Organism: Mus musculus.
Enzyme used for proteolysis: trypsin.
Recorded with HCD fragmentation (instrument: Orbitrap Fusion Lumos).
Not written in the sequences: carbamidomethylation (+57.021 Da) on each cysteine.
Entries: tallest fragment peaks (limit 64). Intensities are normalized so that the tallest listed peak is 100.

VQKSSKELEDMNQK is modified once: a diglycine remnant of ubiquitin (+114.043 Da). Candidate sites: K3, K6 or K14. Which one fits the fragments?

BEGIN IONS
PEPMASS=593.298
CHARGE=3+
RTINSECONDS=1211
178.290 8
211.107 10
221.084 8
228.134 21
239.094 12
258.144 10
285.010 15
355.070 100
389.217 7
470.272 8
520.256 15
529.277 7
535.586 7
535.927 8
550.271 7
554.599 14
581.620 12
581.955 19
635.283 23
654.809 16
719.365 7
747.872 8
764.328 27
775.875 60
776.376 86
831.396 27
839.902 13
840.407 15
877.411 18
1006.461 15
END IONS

A fit to b3 at 470.272 and y11²⁺ at 654.809 is obtained with K3 and not with K6. Placement on K3 fits y5 at 635.283, y6 at 764.328 and y7 at 877.411; placement on K14 does not. Localized to K3: VQK(gg)SSKELEDMNQK.

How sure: 98%
Assignments: 389.22 = y3, 520.26 = y4, 635.28 = y5, 764.33 = y6, 877.41 = y7, 1006.46 = y8, 654.81 = y11²⁺, 775.88 = y12²⁺, 839.90 = y13²⁺, 228.13 = b2, 470.27 = b3, 258.14 = y2-NH3, 831.40 = y13-NH3²⁺, 211.11 = b2-NH3, 776.38 = y12²⁺ M+1, 840.41 = y13²⁺ M+1